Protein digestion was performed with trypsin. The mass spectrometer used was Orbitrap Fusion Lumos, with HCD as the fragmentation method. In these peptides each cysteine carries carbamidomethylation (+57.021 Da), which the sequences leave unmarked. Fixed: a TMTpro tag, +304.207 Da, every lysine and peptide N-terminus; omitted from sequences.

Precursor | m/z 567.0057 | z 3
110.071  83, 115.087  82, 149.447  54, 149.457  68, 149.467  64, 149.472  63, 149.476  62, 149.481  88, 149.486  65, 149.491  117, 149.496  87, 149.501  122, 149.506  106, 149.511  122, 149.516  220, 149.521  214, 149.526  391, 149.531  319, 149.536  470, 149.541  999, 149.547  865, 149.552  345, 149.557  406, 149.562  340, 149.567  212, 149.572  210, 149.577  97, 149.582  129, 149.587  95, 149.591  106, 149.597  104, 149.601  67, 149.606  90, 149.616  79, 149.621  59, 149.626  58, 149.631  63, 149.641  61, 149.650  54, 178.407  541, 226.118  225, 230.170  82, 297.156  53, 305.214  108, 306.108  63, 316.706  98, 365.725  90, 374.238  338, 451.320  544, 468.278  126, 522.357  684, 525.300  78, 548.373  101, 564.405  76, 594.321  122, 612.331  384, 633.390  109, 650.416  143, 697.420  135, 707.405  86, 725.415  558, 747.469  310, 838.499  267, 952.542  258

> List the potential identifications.
  YGSLLNPQAK - 99%

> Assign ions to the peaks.
internal PQA = 297.156 | whole tag = 305.214 | y4-NH3(2+) = 365.725 | y4(2+) = 374.238 | y1 = 451.320 | b1 = 468.278 | y2 = 522.357 | b2 = 525.300 | b3-H2O = 594.321 | b3 = 612.331 | y3-NH3 = 633.390 | y3 = 650.416 | a4 = 697.420 | b4-H2O = 707.405 | b4 = 725.415 | y4 = 747.469 | b5 = 838.499 | b6 = 952.542

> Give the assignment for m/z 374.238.
m/z 374.238, ion y4(2+), the last 4 residues (PQAK), charge 2+.

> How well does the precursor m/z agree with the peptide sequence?
The calculated m/z comes out at 567.0060, for an error of -0.5 ppm.

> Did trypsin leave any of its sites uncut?
No missed sites.